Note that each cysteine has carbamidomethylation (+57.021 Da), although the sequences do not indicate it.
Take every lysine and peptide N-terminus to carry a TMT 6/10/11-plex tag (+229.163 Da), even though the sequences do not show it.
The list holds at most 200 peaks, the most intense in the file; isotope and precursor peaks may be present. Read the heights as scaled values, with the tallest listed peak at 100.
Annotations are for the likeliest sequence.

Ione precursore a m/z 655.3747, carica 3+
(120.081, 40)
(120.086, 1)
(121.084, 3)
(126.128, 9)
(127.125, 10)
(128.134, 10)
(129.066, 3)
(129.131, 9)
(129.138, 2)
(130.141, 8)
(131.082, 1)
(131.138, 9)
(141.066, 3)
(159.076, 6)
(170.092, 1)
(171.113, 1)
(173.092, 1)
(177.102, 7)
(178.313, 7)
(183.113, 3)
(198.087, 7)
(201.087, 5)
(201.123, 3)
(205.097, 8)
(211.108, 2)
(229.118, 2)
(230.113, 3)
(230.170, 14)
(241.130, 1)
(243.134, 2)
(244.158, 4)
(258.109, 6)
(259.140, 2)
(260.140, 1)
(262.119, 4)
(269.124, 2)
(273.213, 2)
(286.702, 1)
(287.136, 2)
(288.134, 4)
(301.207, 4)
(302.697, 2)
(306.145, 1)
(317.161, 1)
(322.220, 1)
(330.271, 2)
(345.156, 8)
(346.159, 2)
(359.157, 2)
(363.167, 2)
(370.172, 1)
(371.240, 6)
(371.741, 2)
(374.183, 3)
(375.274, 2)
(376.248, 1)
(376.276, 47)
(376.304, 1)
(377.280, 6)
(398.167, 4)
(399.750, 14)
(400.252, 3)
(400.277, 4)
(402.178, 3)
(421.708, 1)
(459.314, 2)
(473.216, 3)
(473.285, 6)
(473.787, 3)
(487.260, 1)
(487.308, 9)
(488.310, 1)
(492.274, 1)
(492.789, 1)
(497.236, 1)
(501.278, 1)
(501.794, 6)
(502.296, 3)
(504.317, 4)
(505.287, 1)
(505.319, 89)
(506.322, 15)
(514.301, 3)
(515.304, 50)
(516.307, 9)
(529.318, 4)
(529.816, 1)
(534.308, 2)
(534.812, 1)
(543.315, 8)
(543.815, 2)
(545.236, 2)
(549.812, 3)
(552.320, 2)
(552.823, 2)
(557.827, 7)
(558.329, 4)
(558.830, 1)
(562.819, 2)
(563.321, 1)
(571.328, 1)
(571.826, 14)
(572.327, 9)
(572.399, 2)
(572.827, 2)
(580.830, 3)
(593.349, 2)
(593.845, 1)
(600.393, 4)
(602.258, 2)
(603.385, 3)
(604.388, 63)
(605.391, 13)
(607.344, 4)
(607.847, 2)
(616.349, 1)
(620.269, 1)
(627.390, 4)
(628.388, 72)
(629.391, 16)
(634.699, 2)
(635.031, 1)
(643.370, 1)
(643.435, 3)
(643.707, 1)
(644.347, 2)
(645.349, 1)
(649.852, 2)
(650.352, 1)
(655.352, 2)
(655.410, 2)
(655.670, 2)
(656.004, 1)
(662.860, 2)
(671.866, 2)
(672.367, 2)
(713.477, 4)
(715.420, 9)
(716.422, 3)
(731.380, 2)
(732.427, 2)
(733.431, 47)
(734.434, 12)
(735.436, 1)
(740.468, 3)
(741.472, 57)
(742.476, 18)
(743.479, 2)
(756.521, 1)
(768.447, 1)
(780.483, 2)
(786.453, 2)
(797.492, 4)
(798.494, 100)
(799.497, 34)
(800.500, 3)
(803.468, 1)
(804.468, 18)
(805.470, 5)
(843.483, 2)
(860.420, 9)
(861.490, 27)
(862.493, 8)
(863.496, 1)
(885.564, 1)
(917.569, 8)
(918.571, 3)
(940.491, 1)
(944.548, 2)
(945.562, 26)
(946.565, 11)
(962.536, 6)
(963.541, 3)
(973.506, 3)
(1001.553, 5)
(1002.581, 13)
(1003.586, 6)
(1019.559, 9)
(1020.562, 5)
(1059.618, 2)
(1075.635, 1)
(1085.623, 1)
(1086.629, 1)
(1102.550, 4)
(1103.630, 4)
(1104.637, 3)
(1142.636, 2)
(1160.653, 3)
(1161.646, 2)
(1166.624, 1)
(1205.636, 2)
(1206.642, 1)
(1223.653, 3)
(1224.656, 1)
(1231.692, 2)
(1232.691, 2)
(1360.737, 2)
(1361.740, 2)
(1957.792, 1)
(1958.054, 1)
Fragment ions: 376.276 = y1 | 505.319 = y2 | 604.388 = y3 | 302.697 = y3 2+ | 733.431 = y4 | 804.468 = y5 | 861.490 = y6 | 962.536 = y7 | 1019.559 = y8 | 1166.624 = y9 | 1223.653 = y10 | 301.207 = b1 | 400.277 = b2 | 515.304 = b3 | 628.388 = b4 | 741.472 = b5 | 798.494 = b6 | 945.562 = b7 | 1002.581 = b8 | 1103.630 = b9 | 1160.653 = b10 | 1231.692 = b11 | 1360.737 = b12 | 244.158 = y2-H2O 2+ | 715.420 = y4-H2O | 786.453 = y5-H2O | 843.483 = y6-H2O | 1001.553 = y8-H2O | 501.278 = y8-H2O 2+ | 1205.636 = y10-H2O | 780.483 = b6-H2O | 1085.623 = b9-H2O | 1142.636 = b10-H2O | 273.213 = a1 | 487.308 = a3 | 600.393 = a4 | 713.477 = a5 | 917.569 = a7 | 1075.635 = a9 | 129.066 = int. GA | 131.082 = int. GT-CO | 141.066 = int. GT-H2O | 159.076 = int. GT | 171.113 = int. IG | 173.092 = int. AE-CO | 177.102 = int. GF-CO | 201.087 = int. AE | 201.123 = int. DI-CO | 205.097 = int. GF | 229.118 = int. DI | 230.113 = int. TGA | 258.109 = int. GAE | 262.119 = int. GFG | 287.136 = int. GTGA | 288.134 = int. FGT-H2O | 306.145 = int. FGT | 359.157 = int. TGAE | 363.167 = int. GFGT | 120.081 = imm F | 230.170 = whole tag | 126.128 = reporter | 127.125 = reporter | 128.134 = reporter | 129.131 = reporter | 129.138 = reporter | 130.141 = reporter | 131.138 = reporter | 121.084 = imm F 13C | 377.280 = y1 13C | 488.310 = a3 13C | 506.322 = y2 13C | 516.307 = b3 13C | 605.391 = y3 13C | 629.391 = b4 13C | 716.422 = y4-H2O 13C | 734.434 = y4 13C | 735.436 = y4 13C2 | 742.476 = b5 13C | 743.479 = b5 13C2 | 799.497 = b6 13C | 800.500 = b6 13C2 | 805.470 = y5 13C | 862.493 = y6 13C | 863.496 = y6 13C2 | 918.571 = a7 13C | 946.565 = b7 13C | 963.541 = y7 13C | 1003.586 = b8 13C | 1020.562 = y8 13C | 1086.629 = b9-H2O 13C | 1104.637 = b9 13C | 1206.642 = y10-H2O 13C | 1224.656 = y10 13C | 1232.691 = b11 13C | 1361.740 = b12 13C
Leading candidate: AVDIIGFGTGAEVEK - 0.99
Calculated mass: 1963.1032 Da
Matched intensity: 79%
Bonds covered: 14 of 14
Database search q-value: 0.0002
Observed mass: 1963.102 Da

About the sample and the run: The sample under study is from Arabidopsis thaliana. Recorded for this sample: strain: Col-4; material: seedlings; genotype: wild type; medium: half-strength Murashige and Skoog, 1% sucrose, agar; fraction: 5. Enzyme: trypsin. Instrument: Orbitrap Fusion Lumos, HCD.